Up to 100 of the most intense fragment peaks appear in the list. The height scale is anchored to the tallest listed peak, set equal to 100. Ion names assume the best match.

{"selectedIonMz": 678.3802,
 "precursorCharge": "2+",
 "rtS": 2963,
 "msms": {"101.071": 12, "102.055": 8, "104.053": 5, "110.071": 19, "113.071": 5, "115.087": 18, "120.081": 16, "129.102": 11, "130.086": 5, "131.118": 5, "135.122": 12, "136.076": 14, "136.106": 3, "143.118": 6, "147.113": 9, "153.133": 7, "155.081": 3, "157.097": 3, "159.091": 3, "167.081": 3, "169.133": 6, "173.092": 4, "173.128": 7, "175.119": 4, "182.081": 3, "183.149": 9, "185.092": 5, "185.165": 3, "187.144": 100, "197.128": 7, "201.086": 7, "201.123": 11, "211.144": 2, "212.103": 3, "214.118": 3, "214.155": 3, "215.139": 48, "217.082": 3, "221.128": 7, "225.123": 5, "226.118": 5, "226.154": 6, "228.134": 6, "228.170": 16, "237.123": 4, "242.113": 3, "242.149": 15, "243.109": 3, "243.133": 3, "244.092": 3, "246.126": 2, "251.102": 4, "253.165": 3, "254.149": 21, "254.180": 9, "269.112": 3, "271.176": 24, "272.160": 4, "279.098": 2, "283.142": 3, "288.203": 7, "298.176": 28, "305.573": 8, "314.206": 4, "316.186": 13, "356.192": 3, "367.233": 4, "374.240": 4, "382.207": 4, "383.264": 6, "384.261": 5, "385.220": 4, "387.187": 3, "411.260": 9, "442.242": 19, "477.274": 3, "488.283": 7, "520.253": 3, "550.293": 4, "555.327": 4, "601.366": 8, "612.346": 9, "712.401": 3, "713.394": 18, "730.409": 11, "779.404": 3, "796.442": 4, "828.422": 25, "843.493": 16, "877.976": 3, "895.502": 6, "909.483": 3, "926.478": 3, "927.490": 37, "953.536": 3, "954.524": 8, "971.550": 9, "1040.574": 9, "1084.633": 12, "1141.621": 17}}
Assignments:
- 153.133: y1
- 254.180: y2
- 385.220: y3
- 442.242: y4
- 555.327: y5
- 612.346: y6
- 713.394: y7
- 828.422: y8
- 927.490: y9
- 1040.574: y10
- 1141.621: y11
- 215.139: b2
- 316.186: b3
- 135.122: y1-18
- 136.106: y1-17
- 909.483: y9-18
- 197.128: b2-18
- 298.176: b3-18
- 411.260: b4-18
- 953.536: b10-18
- 187.144: a2
- 217.082: int DT
- 228.134: int GIG
- 254.149: int TGI-18
- 272.160: int TGI
- 314.206: int TIV
- 387.187: int DTGI
- 104.053: Imm-M
Potential peptides:
#1 TLTIVDTGIGMTK(+6) (uncertain)
#2 TLTLVDTGIGMTK(+6) (uncertain)
The sequence fits with Ile and with Leu.
Measured neutral mass: 1354.746 Da

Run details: The sample was taken from Mus musculus. Male mice were fed a heavy-lysine SILAC diet for 3-week pulses at different ages (weaning to 7 weeks, with or without a 3-week light chase; 12–15 weeks; 42–45 weeks). The study measured new protein incorporation into cartilage, bone, skin and plasma to follow proteome turnover during skeletal growth and ageing. Experimental condition: treatment: pulsed SILAC heavy lysine diet. Proteins were proteolysed with trypsin. Fragmentation | HCD.